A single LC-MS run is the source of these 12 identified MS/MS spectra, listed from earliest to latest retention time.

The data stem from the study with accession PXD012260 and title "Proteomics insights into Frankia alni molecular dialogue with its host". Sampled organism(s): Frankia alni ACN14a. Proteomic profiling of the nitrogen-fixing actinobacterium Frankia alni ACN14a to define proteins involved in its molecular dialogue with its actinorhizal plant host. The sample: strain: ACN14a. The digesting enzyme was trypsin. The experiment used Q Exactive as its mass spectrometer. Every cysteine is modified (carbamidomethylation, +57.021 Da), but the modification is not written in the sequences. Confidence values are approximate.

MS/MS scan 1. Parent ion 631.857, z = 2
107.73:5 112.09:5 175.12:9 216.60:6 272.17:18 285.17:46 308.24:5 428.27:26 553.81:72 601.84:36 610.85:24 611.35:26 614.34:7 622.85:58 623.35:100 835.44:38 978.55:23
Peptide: GARPPAAVDRPR (0.90)
Interpreted peaks: 112.09 (imm. R-17), 175.12 (y1), 272.17 (y2), 285.17 (b3), 428.27 (y3), 622.85 (precursor-18^2), 623.35 (precursor-17^2), 835.44 (b9), 978.55 (y9)

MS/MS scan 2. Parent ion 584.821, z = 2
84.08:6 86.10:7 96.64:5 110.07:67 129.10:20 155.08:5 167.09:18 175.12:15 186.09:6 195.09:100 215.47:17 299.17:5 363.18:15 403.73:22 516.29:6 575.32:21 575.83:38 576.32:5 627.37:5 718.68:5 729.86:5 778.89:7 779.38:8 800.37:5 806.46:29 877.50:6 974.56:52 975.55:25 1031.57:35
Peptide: HGPAPALVHGGR (0.90)
Interpreted peaks: 86.10 (imm. L/I), 110.07 (imm. H), 155.08 (internal GP), 167.09 (a2), 175.12 (y1), 195.09 (b2), 363.18 (b4), 403.73 (y8^2), 516.29 (y11^2), 575.83 (precursor-18^2), 806.46 (y8), 877.50 (y9), 974.56 (y10), 1031.57 (y11)

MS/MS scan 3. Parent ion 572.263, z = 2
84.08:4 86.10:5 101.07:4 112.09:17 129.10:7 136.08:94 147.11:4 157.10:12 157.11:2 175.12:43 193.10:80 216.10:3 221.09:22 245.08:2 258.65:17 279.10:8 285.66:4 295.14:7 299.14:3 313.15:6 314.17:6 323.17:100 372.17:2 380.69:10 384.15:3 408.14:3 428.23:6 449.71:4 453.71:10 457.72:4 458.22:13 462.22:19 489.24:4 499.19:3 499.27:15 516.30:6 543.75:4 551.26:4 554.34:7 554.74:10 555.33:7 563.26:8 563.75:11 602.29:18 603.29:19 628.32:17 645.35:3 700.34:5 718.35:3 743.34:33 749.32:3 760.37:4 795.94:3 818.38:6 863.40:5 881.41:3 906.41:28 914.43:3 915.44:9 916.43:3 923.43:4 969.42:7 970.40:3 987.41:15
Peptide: GYYDEANRR (0.99)
Interpreted peaks: 112.09 (imm. R-17), 136.08 (imm. Y), 157.11 (y1-18), 175.12 (y1), 193.10 (a2), 221.09 (b2), 245.08 (internal DE), 258.65 (y4^2), 279.10 (internal YD), 314.17 (y5-18^2), 323.17 (y5^2), 372.17 (y6-17^2), 380.69 (y6^2), 384.15 (b3), 408.14 (internal YDE), 428.23 (y3-17), 453.71 (y7-17^2), 462.22 (y7^2), 499.27 (y4-17), 516.30 (y4), 543.75 (y8^2), 563.26 (precursor-18^2), 563.75 (precursor-17^2), 628.32 (y5-17), 645.35 (y5), 743.34 (y6-17), 760.37 (y6), 906.41 (y7-17), 923.43 (y7)

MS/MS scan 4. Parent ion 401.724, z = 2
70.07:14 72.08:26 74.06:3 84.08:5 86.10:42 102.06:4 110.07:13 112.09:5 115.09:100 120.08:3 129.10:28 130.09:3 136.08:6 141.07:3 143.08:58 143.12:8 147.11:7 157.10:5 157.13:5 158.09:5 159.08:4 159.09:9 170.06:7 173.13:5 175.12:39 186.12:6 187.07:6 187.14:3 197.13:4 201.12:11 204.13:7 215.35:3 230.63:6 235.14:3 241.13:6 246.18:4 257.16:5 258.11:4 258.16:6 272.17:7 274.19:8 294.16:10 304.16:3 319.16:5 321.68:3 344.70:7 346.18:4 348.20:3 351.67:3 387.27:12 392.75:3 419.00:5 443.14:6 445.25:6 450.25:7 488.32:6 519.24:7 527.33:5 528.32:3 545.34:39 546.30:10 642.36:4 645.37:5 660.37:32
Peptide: AADGTLVR (0.99)
Interpreted peaks: 72.08 (imm. V), 74.06 (imm. T), 86.10 (imm. L/I), 112.09 (imm. R-17), 115.09 (a2), 141.07 (internal GT-18), 143.08 (b2), 158.09 (y1-17), 159.08 (internal GT), 175.12 (y1), 187.07 (internal AD), 257.16 (y2-17), 258.11 (b3), 274.19 (y2), 321.68 (y6-18^2), 387.27 (y3), 488.32 (y4), 527.33 (y5-18), 545.34 (y5), 642.36 (y6-18), 660.37 (y6)

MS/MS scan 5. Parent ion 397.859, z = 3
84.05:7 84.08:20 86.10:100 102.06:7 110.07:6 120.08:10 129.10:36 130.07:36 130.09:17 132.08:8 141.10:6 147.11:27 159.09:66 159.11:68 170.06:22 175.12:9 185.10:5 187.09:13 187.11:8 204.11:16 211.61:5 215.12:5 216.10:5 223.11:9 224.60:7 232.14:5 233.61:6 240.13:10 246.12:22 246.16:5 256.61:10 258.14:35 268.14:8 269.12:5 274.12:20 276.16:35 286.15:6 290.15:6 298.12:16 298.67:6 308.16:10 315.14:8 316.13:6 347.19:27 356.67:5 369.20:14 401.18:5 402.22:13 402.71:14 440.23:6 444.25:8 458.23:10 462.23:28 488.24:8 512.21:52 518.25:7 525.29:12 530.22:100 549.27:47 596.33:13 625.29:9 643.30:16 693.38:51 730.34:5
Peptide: EREDLSWEK (0.99)
Interpreted peaks: 84.05 (imm. E-18), 84.08 (imm. K-17), 86.10 (imm. L/I), 102.06 (a1), 129.10 (y1-18), 130.09 (y1-17), 147.11 (y1), 159.09 (imm. W), 223.11 (y3-17^2), 246.12 (internal SW-28), 256.61 (b4-18^2), 258.14 (y2-18), 268.14 (b2-18), 269.12 (b2-17), 274.12 (internal SW), 276.16 (y2), 286.15 (b2), 298.12 (internal WE-18), 316.13 (internal WE), 356.67 (b6-18^2), 401.18 (internal RED), 462.23 (y3), 512.21 (b4-18), 530.22 (b4), 549.27 (y4), 625.29 (b5-18), 643.30 (b5), 730.34 (b6)
Another precursor seems to contribute: SVWQPAGVHGR/3 at m/z 398.54, with 175.12 (y1), 187.11 (b2), 232.14 (y2), 369.20 (y3), 525.29 (y5), 596.33 (y6), 693.38 (y7)

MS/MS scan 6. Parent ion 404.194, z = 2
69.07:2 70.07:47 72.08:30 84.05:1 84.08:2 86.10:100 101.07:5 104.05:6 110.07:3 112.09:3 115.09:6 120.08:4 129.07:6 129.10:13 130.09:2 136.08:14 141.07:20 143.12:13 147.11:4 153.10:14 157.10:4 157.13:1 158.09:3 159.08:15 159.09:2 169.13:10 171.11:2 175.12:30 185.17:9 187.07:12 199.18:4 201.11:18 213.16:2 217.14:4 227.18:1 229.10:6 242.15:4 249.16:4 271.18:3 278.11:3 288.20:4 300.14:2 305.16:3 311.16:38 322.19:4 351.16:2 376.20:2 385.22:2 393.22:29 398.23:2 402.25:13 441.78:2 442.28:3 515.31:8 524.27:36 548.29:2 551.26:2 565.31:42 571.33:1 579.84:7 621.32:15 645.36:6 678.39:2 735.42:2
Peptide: ADPMAFR (0.99)
Interpreted peaks: 70.07 (imm. P), 104.05 (imm. M), 112.09 (imm. R-17), 120.08 (imm. F), 158.09 (y1-17), 159.08 (a2), 175.12 (y1), 187.07 (b2), 300.14 (internal PMA), 305.16 (y2-17), 311.16 (y5^2), 322.19 (y2), 376.20 (y3-17), 393.22 (y3), 524.27 (y4), 621.32 (y5)

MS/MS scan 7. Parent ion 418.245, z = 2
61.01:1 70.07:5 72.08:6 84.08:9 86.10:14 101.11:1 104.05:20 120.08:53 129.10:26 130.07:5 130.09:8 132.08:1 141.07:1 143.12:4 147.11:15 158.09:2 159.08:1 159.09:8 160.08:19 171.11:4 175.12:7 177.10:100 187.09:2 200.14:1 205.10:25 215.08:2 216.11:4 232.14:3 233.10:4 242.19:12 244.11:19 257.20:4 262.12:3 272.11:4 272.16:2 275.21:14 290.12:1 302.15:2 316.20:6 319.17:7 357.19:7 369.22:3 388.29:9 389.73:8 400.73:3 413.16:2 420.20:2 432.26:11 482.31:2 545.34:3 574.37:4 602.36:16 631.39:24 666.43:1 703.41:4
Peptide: GFGWLKK (0.99)
Interpreted peaks: 84.08 (imm. K-17), 86.10 (imm. L/I), 101.11 (imm. K), 120.08 (imm. F), 129.10 (y1-18), 130.09 (y1-17), 147.11 (y1), 159.09 (imm. W), 177.10 (a2), 187.09 (b2-18), 205.10 (b2), 242.19 (internal LK), 244.11 (b3-18), 257.20 (y2-18), 262.12 (b3), 275.21 (y2), 316.20 (y5^2), 357.19 (internal GWL), 388.29 (y3), 389.73 (y6^2), 574.37 (y4), 631.39 (y5)
Another precursor seems to contribute: MTGLLSGR/2 at m/z 417.73, with 175.12 (y1), 232.14 (y2), 233.10 (b2), 290.12 (b3), 319.17 (y3), 432.26 (y4), 545.34 (y5), 602.36 (y6), 703.41 (y7)

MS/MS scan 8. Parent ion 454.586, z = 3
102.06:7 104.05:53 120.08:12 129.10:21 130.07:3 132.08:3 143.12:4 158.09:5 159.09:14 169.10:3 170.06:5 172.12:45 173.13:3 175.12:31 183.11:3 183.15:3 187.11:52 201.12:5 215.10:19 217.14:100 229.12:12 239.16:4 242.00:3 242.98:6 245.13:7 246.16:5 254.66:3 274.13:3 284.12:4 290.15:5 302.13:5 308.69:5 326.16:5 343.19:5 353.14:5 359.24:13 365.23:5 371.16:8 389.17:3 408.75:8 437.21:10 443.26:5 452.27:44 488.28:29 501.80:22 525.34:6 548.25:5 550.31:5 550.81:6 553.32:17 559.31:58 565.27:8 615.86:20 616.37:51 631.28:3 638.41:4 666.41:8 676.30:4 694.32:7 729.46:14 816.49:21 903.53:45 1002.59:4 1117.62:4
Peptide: MIDVSSIKELAR (0.99)
Interpreted peaks: 102.06 (imm. E), 104.05 (imm. M), 158.09 (y1-17), 169.10 (internal VS-18), 173.13 (internal SI-28), 175.12 (y1), 183.11 (internal SI-18), 187.11 (internal VS), 201.12 (internal SI), 215.10 (internal DV), 217.14 (a2), 229.12 (internal ID), 245.13 (b2), 246.16 (y2), 284.12 (internal DVS-18), 302.13 (internal DVS), 308.69 (y5^2), 359.24 (y3), 365.23 (y6^2), 389.17 (internal DVSS), 408.75 (y7^2), 443.26 (y8-18^2), 452.27 (y8^2), 488.28 (y4), 501.80 (y9^2), 550.31 (y10-18^2), 550.81 (y10-17^2), 559.31 (y10^2), 615.86 (y11^2), 616.37 (y5), 729.46 (y6), 816.49 (y7), 903.53 (y8), 1002.59 (y9), 1117.62 (y10)

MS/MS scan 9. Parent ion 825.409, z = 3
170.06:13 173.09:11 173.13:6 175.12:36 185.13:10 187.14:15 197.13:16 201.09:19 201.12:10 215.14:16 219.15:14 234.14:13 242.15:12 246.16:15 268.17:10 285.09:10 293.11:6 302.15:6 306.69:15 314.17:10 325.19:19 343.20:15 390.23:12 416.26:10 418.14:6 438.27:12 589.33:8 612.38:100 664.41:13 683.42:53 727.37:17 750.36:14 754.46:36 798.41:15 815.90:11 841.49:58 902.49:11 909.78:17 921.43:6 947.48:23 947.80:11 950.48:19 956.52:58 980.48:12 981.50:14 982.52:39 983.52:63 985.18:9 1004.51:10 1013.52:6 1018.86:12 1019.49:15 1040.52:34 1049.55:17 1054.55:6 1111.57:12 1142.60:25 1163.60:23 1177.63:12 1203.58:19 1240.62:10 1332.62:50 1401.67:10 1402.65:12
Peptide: AEIYLHAGGQYEWDSAAPVAVAR (0.99)
Interpreted peaks: 173.09 (a2), 175.12 (y1), 197.13 (internal PV), 201.09 (b2), 242.15 (internal AVA), 246.16 (y2), 268.17 (internal APV), 293.11 (internal YE), 306.69 (y6^2), 314.17 (b3), 416.26 (y4), 438.27 (internal PVAVA), 612.38 (y6), 683.42 (y7), 727.37 (b6), 754.46 (y8), 798.41 (b7), 841.49 (y9), 956.52 (y10), 1040.52 (b10), 1142.60 (y11), 1203.58 (b11), 1332.62 (b12)

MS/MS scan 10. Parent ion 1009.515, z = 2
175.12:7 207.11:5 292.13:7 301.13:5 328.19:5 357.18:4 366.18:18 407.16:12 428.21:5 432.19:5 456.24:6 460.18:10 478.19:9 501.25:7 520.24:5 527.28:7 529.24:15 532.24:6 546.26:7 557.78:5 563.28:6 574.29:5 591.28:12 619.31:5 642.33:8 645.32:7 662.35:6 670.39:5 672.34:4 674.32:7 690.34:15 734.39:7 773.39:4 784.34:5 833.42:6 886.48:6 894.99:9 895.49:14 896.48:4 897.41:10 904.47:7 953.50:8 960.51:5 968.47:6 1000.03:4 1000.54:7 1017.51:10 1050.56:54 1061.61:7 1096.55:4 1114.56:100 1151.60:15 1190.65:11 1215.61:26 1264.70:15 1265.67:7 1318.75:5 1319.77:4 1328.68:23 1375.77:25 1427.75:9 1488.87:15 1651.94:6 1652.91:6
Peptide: AYGADLVLTPGPEGM[Oxidation]AGAIAK (0.90)
Interpreted peaks: 207.11 (a2), 292.13 (b3), 328.19 (internal DLV), 357.18 (internal GADL), 407.16 (internal YGAD), 460.18 (b5-18), 478.19 (b5), 557.78 (y12^2), 563.28 (a6), 591.28 (b6), 662.35 (a7), 670.39 (y8-64), 672.34 (b7-18), 690.34 (b7), 734.39 (y8), 896.48 (y10-64), 904.47 (b9), 1017.51 (y11), 1050.56 (y12-64), 1096.55 (y12-18), 1114.56 (y12), 1151.60 (y13-64), 1215.61 (y13), 1264.70 (y14-64), 1328.68 (y14), 1427.75 (y15)

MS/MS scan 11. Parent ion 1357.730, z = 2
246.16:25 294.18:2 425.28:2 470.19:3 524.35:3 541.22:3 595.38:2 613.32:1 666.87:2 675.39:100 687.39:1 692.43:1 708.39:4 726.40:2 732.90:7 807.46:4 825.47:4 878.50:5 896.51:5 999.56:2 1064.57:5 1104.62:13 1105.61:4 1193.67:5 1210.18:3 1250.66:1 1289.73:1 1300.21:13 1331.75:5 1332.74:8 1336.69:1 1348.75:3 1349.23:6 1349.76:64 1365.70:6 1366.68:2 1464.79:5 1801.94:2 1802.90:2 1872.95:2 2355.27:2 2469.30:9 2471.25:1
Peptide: DSVPLTIVAPAADDPPRGGVVVVQDAR (0.90)
Interpreted peaks: 246.16 (y2), 425.28 (internal PLTI), 470.19 (internal PAADD), 524.35 (internal PLTIV), 595.38 (internal PLTIVA), 613.32 (b6), 666.87 (y13-17^2), 675.39 (y13^2), 708.39 (b7-18), 726.40 (b7), 732.90 (y14^2), 807.46 (b8-18), 825.47 (b8), 878.50 (b9-18), 896.51 (b9), 999.56 (y10), 1250.66 (b13), 1300.21 (y26^2), 1331.75 (y13-18), 1332.74 (y13-17), 1349.76 (y13), 1365.70 (b14), 1464.79 (y14), 1872.95 (y19-17), 2469.30 (b25)

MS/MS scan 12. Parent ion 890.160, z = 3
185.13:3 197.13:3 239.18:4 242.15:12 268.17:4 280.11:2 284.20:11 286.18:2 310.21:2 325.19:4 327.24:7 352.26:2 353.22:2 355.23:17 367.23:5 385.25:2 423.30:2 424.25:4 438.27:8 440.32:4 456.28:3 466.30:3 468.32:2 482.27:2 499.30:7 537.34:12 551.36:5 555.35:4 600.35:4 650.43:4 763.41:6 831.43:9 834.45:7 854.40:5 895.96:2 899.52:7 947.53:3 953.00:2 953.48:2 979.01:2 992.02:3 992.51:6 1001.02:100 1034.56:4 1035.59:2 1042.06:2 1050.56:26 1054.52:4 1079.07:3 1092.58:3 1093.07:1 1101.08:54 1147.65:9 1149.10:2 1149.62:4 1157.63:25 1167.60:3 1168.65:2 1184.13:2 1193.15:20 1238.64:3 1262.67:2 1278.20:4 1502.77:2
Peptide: IGIALTVPLENREDLSLAYTPGVAR (0.99)
Interpreted peaks: 185.13 (internal IA), 197.13 (internal VP), 242.15 (internal GIA), 268.17 (internal ALT-18), 284.20 (b3), 286.18 (internal ALT), 310.21 (internal VPL), 325.19 (internal PGVA), 327.24 (a4), 355.23 (b4), 385.25 (internal ALTV), 440.32 (a5), 468.32 (b5), 482.27 (y5-17), 499.30 (y5), 551.36 (b6-18), 600.35 (y6), 650.43 (b7-18), 763.41 (y7), 831.43 (y15^2), 834.45 (y8), 895.96 (y16^2), 947.53 (y9), 992.02 (y18-18^2), 992.51 (y18-17^2), 1001.02 (y18^2), 1034.56 (y10), 1050.56 (y19^2), 1101.08 (y20^2), 1147.65 (y11), 1149.10 (y21-17^2), 1157.63 (y21^2), 1184.13 (y22-18^2), 1193.15 (y22^2), 1262.67 (y12), 1278.20 (y24^2)